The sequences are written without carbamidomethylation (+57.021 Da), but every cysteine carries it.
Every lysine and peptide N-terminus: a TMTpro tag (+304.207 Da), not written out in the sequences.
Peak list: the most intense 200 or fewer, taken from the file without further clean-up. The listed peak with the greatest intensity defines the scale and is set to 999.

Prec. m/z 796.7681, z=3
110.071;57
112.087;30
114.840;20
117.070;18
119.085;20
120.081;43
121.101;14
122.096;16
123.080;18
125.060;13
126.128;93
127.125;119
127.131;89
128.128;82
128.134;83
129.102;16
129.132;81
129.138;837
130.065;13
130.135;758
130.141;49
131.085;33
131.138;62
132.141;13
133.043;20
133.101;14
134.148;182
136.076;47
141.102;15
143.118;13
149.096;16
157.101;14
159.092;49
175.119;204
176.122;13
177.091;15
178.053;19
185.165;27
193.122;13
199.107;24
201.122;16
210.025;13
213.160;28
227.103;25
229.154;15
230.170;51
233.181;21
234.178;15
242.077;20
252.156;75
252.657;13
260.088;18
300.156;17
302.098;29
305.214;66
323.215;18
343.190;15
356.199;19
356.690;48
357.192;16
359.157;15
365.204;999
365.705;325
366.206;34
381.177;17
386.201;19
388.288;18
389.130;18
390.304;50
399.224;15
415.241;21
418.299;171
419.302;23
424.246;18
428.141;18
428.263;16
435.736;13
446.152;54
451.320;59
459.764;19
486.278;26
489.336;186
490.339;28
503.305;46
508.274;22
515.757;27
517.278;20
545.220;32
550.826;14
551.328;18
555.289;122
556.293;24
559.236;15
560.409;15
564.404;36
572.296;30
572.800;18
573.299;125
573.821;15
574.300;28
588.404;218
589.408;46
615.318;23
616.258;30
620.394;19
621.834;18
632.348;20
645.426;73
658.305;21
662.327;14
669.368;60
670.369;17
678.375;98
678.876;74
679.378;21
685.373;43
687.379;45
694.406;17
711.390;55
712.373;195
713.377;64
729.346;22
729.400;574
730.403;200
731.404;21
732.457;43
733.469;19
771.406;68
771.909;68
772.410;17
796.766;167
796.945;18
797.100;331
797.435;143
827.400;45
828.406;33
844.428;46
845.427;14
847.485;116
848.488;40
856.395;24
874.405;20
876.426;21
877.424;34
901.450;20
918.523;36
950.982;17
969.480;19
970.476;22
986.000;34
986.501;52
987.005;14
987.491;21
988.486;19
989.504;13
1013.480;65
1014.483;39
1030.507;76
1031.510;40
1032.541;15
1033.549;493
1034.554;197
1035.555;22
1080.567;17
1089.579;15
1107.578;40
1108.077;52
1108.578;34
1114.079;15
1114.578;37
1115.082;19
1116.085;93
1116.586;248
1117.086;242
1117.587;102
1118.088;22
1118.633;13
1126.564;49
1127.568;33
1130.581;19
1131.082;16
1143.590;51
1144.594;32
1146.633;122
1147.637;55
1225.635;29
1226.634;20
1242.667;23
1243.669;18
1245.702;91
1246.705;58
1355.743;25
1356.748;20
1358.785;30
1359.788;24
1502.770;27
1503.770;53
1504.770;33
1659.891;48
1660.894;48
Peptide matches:
  IAVGSDADIVIWDPEATRR (99%)
Modifications: only the fixed ones; Monoisotopic mass: 2387.2770 Da; Error: +2.3 ppm; Explained intensity: 78%; Cleavages seen: 16 of 18; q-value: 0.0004; Protein: Dihydropyrimidinase (Dpys, Q9EQF5); Order not shown by the fragments: A16-R18
Peak labels: 175.119 -> y1 | 503.305 -> y4 | 252.156 -> y4²⁺ | 632.348 -> y5 | 729.400 -> y6 | 365.204 -> y6²⁺ | 844.428 -> y7 | 1030.507 -> y8 | 515.757 -> y8²⁺ | 1143.590 -> y9 | 572.296 -> y9²⁺ | 1242.667 -> y10 | 621.834 -> y10²⁺ | 1355.743 -> y11 | 678.375 -> y11²⁺ | 771.406 -> y13²⁺ | 986.000 -> y18²⁺ | 418.299 -> b1 | 489.336 -> b2 | 588.404 -> b3 | 645.426 -> b4 | 732.457 -> b5 | 847.485 -> b6 | 918.523 -> b7 | 1033.549 -> b8 | 1146.633 -> b9 | 1245.702 -> b10 | 1358.785 -> b11 | 1659.891 -> b13 | 415.241 -> y3-NH3 | 486.278 -> y4-NH3 | 615.318 -> y5-NH3 | 711.390 -> y6-H2O | 712.373 -> y6-NH3 | 356.199 -> y6-H2O²⁺ | 356.690 -> y6-NH3²⁺ | 827.400 -> y7-NH3 | 1013.480 -> y8-NH3 | 1126.564 -> y9-NH3 | 1225.635 -> y10-NH3 | 669.368 -> y11-H2O²⁺ | 390.304 -> a1 | 560.409 -> a3 | 1118.633 -> a9 | 796.766 -> prec³⁺ | 185.165 -> int IV-CO | 199.107 -> int PE-CO | 213.160 -> int IV | 227.103 -> int PE | 242.077 -> int GSD-H2O | 260.088 -> int GSD | 300.156 -> int ADI | 302.098 -> int DAD | 359.157 -> int VGSD | 389.130 -> int SDAD | 399.224 -> int ADIV | 555.289 -> int PEATR | 112.087 -> immonium R-NH3 | 159.092 -> immonium W | 305.214 -> cleaved tag | 126.128 -> tag reporter | 127.125 -> tag reporter | 127.131 -> tag reporter | 128.128 -> tag reporter | 128.134 -> tag reporter | 129.132 -> tag reporter | 129.138 -> tag reporter | 130.135 -> tag reporter | 130.141 -> tag reporter | 131.138 -> tag reporter | 132.141 -> tag reporter | 134.148 -> tag reporter | 176.122 -> y1 isotope | 252.657 -> y4²⁺ isotope | 357.192 -> y6-NH3²⁺ isotope | 365.705 -> y6²⁺ isotope | 366.206 -> y6²⁺ 2nd isotope | 419.302 -> b1 isotope | 490.339 -> b2 isotope | 556.293 -> int PEATR isotope | 572.800 -> y9²⁺ isotope | 589.408 -> b3 isotope | 678.876 -> y11²⁺ isotope | 679.378 -> y11²⁺ 2nd isotope | 713.377 -> y6-NH3 isotope | 730.403 -> y6 isotope | 731.404 -> y6 2nd isotope | 771.909 -> y13²⁺ isotope | 772.410 -> y13²⁺ 2nd isotope | 797.100 -> prec³⁺ isotope | 797.435 -> prec³⁺ 2nd isotope | 828.406 -> y7-NH3 isotope | 845.427 -> y7 isotope | 848.488 -> b6 isotope | 986.501 -> y18²⁺ isotope | 987.005 -> y18²⁺ 2nd isotope | 1014.483 -> y8-NH3 isotope | 1031.510 -> y8 isotope | 1034.554 -> b8 isotope | 1035.555 -> b8 2nd isotope | 1127.568 -> y9-NH3 isotope | 1144.594 -> y9 isotope | 1147.637 -> b9 isotope | 1226.634 -> y10-NH3 isotope | 1243.669 -> y10 isotope | 1246.705 -> b10 isotope | 1356.748 -> y11 isotope | 1359.788 -> b11 isotope | 1660.894 -> b13 isotope

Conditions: The study covers Acyrthosiphon pisum and Mus musculus. Experimental condition: material: tissue membrane protein fraction (pooled TMT mix of six tissues); tmt channels: kidney, heart, brain, liver, brown adipose tissue, white adipose tissue (2 replicates each), tissue mixture; extract: SDC-ACE enriched de-palmitoylated peptides; method: TMTpro labelling, high pH RP fractionation, Orbitrap Exploris 480, HCD; fraction: high pH fraction 04. Proteolysis: trypsin. Fragmentation by HCD.